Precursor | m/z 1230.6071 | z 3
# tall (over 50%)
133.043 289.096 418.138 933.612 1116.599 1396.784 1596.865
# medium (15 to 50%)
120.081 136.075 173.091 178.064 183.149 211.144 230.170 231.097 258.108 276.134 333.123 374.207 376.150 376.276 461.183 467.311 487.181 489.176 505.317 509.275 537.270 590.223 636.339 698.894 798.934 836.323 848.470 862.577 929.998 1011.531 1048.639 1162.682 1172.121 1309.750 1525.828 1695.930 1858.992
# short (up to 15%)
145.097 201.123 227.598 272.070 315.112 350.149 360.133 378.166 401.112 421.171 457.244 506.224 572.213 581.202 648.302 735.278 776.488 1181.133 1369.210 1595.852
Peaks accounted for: 120.081 F immonium; 133.043 C(cam) immonium; 136.075 Y immonium; 145.097 a2; 173.091 b2; 183.149 internal-PL-28; 201.123 internal-TV; 211.144 internal-PL; 230.170 tag ion; 231.097 internal-TE; 258.108 internal-QE; 276.134 internal-FQ; 289.096 internal-C(+57.02)Q; 315.112 b3-18; 333.123 b3; 360.133 internal-AC(+57.02)Q; 374.207 internal-PLY; 376.276 y1; 378.166 internal-TEF; 418.138 internal-C(+57.02)QE; 421.171 internal-QEY; 461.183 b4; 467.311 y4^2; 489.176 internal-AC(+57.02)QE; 505.317 y2; 506.224 internal-TEFQ; 537.270 internal-PLYY; 572.213 b5-18; 581.202 internal-C(+57.02)QEY; 590.223 b5; 636.339 internal-PLYYV; 698.894 y8^2; 735.278 b6-18; 798.934 y10^2; 836.323 b7-18; 848.470 y11^2; 862.577 y3; 929.998 y12^2; 933.612 y4; 1011.531 y13^2; 1048.639 y5; 1116.599 y15^2; 1162.682 y6; 1172.121 y16-17^2; 1309.750 y7; 1369.210 y19^2; 1396.784 y8; 1525.828 y9; 1596.865 y10; 1695.930 y11; 1858.992 y12
Assignment: TAC(+57.02)QEYTVTEFQPLYYVAESFNDAK(+229.16)EK(+229.16)
Reliability: firm, 99%
Mods: carbamidomethylation on C3, a TMT 6/10/11-plex tag on K25 and a TMT 6/10/11-plex tag on K27
Monoisotopic mass: 3688.8013 Da
Precursor mass error: -0.5 ppm
Bond coverage: 19 of 26
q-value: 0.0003
Observed mass: 3688.799 Da
Residues whose order the peaks leave open: T1-A2, Y6-V8, T9-Q12, P13-L14

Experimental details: Sample from Mus musculus. Conditions of this sample: strain: C57BL/6N; sex: male and female mixed in TMT set. Cleavage enzyme: trypsin. The fragmentation method was HCD, and the measurements were made on Orbitrap Exploris 240.